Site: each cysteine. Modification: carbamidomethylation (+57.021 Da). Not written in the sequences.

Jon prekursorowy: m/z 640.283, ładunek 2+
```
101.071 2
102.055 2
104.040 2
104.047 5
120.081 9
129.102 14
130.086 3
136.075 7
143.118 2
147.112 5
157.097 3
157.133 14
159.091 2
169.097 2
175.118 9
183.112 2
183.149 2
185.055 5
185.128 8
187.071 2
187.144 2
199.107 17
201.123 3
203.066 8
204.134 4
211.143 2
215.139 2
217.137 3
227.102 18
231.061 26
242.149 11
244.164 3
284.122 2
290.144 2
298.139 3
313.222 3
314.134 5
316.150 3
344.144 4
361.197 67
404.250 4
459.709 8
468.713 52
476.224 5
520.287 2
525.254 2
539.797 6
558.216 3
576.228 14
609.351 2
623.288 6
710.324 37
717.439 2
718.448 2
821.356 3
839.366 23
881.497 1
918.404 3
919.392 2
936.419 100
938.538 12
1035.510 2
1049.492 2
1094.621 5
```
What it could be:
1. DDLPESFDWR [0.99]
Modifications: none | Calculated mass: 1278.5517 Da | Bonds covered: 8 of 9 | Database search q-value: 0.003 | Taxon: Marchantia polymorpha | Neutral mass: 1278.551 Da
Fragment ions:
```
101.071 2 (?)
102.055 2 (E immonium)
104.040 2 (?)
104.047 5 (?)
120.081 9 (F immonium)
129.102 14 (?)
130.086 3 (?)
136.075 7 (?)
143.118 2 (?)
147.112 5 (?)
157.097 3 (?)
157.133 14 (?)
159.091 2 (W immonium)
169.097 2 (?)
175.118 9 (y_1)
183.112 2 (?)
183.149 2 (internal LP-CO)
185.055 5 (?)
185.128 8 (?)
187.071 2 (?)
187.144 2 (?)
199.107 17 (internal PE-CO)
201.123 3 (?)
203.066 8 (a_2)
204.134 4 (?)
211.143 2 (internal LP)
215.139 2 (?)
217.137 3 (?)
227.102 18 (internal PE)
231.061 26 (b_2)
242.149 11 (?)
244.164 3 (?)
284.122 2 (?)
290.144 2 (?)
298.139 3 (?)
313.222 3 (?)
314.134 5 (internal PES)
316.150 3 (a_3)
344.144 4 (b_3)
361.197 67 (y_2)
404.250 4 (?)
459.709 8 (y_7-H2O++)
468.713 52 (y_7++)
476.224 5 (y_3)
520.287 2 (?)
525.254 2 (y_8++)
539.797 6 (?)
558.216 3 (?)
576.228 14 (internal PESFD)
609.351 2 (?)
623.288 6 (y_4)
710.324 37 (y_5)
717.439 2 (?)
718.448 2 (?)
821.356 3 (y_6-H2O)
839.366 23 (y_6)
881.497 1 (?)
918.404 3 (y_7-H2O)
919.392 2 (y_7-NH3)
936.419 100 (y_7)
938.538 12 (?)
1035.510 2 (?)
1049.492 2 (?)
1094.621 5 (?)
```

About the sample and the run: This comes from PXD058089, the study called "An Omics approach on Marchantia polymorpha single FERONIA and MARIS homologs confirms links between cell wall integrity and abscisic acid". In terms of species, the sample is from Marchantia polymorpha. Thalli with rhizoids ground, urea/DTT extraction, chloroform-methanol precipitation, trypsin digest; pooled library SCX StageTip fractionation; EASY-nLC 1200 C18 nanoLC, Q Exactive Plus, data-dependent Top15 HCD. Conditions of this sample: run type: fraction series; material: thallus with rhizoids; pooled conditions: Tak-1, Tak-2, Mpfer-1, Mpmri-1; extract: strong cation exchange fractionation; fraction: SCX fraction 5. Proteolysis was carried out with trypsin. Mass spectrometer: Q Exactive Plus. Fragmentation method: HCD.